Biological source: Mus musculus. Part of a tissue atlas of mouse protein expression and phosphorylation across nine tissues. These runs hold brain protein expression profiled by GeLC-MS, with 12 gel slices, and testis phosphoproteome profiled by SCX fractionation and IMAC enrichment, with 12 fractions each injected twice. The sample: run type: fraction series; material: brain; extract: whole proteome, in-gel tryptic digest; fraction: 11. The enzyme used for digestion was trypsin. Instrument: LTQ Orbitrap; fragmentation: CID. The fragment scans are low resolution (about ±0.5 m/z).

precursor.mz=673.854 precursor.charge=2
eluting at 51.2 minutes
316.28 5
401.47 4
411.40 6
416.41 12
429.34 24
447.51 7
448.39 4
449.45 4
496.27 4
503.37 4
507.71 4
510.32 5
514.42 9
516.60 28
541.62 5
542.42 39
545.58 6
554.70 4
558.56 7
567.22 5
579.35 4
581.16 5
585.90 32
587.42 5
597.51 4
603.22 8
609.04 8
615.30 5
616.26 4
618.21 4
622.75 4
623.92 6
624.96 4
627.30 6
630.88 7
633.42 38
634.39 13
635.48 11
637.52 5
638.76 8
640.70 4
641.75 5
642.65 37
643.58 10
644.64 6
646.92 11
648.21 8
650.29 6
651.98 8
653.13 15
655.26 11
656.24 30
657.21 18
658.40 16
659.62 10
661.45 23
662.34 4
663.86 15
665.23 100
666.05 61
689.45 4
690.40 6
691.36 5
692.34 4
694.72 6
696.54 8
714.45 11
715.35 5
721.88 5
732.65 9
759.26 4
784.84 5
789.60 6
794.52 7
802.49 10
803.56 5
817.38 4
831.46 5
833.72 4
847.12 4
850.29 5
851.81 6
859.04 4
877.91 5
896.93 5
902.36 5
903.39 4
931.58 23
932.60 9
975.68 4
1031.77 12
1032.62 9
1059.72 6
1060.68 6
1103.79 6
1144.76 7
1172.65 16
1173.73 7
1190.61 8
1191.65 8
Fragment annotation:
416.41: y_3 +QLR
789.60: y_6 +MLE
975.68: y_7 +W
1103.79: y_8 +Q
1190.61: y_9 +S
689.45: b_5
802.49: b_6 +L
931.58: b_7 +E
1059.72: b_8 +Q
1172.65: b_9 +L
661.45: a_5
665.23: precursor-H2O++
803.56: b_6 iso1
932.60: b_7 iso1
Top hit: RSQWMLEQLR
Match probability: 99%
Mods: none
Formula: C58H95N19O16S
Calculated monoisotopic mass: 1345.6925 Da
Share of listed intensity explained: 22%
Cleavages seen: 9 of 9
Taxon: Mus musculus
Residues the ladder does not order: none